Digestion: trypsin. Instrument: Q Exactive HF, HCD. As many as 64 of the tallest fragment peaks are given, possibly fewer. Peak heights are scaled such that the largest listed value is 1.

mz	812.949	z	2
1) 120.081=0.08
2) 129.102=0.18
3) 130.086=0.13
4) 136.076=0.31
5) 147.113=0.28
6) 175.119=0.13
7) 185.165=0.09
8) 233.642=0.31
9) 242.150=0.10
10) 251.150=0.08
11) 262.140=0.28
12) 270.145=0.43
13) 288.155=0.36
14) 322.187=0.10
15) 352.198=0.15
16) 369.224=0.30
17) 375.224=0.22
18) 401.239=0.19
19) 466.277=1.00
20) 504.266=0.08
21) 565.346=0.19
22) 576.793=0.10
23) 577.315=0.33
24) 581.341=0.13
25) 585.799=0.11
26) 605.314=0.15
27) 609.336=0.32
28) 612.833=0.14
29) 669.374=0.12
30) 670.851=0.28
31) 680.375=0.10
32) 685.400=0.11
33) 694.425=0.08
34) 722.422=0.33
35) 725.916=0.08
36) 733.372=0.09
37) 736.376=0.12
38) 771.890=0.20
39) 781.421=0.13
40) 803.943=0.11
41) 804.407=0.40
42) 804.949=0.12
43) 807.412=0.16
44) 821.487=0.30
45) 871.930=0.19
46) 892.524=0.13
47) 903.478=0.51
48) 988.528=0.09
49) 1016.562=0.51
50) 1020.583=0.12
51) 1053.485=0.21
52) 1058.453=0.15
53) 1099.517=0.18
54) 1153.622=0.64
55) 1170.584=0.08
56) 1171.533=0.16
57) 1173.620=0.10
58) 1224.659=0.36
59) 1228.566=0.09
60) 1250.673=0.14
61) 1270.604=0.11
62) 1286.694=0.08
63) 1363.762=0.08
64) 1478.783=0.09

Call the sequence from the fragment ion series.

The precursor is at m/z 812.949, its charge is 2+, and its neutral mass is 1623.883 Da.

y-ion series, C-terminus onward, starting at 19.018 (water plus a proton):
y1 147.113: +128.095 = K
y2 262.140: +115.027 = D
y3 375.224: +113.084 = L/I
y4 504.266: +129.042 = E
y5 605.314: +101.048 = T
y6 733.372: +128.058 = Q
y7 804.407: +71.035 = A
y8 903.478: +99.071 = V
y9 1016.562: +113.084 = L/I
y10 1153.622: +137.060 = H
y11 1224.659: +71.037 = A
From the final y ion to the whole peptide (MH+): 400.23 = an open gap

b fragments, read from the N-terminus, starting with one proton (1.007):
b 288.155: +287.148 = a gap, perhaps M + R
b 401.239: +113.084 = L/I
b 609.336: +208.097 = a gap, perhaps A + H
b 722.422: +113.086 = L/I
b 821.487: +99.065 = V
b 892.524: +71.037 = A
b 1020.583: +128.059 = Q
b 1250.673: +230.090 = a gap, perhaps E + T, or M + V
b 1363.762: +113.089 = L/I
b 1478.783: +115.021 = D
Gap between the last b ion and the whole peptide (MH+, less water): 128.10 = K

Together the steps give [287.148]LAHLVAQTELDK, with each open stretch written as its mass. L is written for L/I.

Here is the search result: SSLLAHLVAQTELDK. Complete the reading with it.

SSL weighs 287.148, for the gap of 287.148.
Calculated mass 1623.883 Da; observed 1623.883 Da.

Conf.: 0.99
Peaks accounted for: 1153.622 y10+; 1016.562 y9+; 903.478 y8+; 270.145 b3-H2O+; 804.407 y7+; 288.155 b3+; 1224.659 y11+; 577.315 y10++; 722.422 b7+; 609.336 b6+; 821.487 b8+; 147.113 y1+; 262.140 y2+; 375.224 y3+; 401.239 b4+; 129.102 y1-H2O+; 605.314 y5+; 1250.673 b12+; 612.833 y11++; 892.524 b9+; 581.341 a6+; 130.086 y1-NH3+; 669.374 y12++; 1020.583 b10+; 803.943 parent-H2O++; 322.187 int LAH; 733.372 y6+; 1478.783 b14+; 504.266 y4+; 694.425 a7+; 725.916 y13++; 1363.762 b13+; 251.150 int HL